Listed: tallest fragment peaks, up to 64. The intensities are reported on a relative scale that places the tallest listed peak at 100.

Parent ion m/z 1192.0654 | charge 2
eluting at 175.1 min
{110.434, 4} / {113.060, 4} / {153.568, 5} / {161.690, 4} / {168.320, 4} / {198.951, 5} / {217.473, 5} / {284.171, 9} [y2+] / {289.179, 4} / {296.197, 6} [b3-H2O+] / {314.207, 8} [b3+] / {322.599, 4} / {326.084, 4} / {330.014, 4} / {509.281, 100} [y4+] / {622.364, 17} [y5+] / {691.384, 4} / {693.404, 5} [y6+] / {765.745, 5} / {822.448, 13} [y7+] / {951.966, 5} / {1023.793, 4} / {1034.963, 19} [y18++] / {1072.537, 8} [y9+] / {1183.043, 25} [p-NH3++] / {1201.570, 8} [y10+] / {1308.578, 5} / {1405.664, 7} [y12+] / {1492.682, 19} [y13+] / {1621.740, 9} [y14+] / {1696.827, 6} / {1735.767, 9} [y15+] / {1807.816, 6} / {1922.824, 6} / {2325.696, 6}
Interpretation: LSIFDANESGFESYEALPQHK via the M+1 peak (prob. 0.90)
Modified residues: none | Elemental formula: C107H156N26O36 | Neutral mass: 2382.116 Da (M+1 peak)

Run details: The sample analysed here came from Homo sapiens. For digestion, trypsin was used. Fragmented using HCD.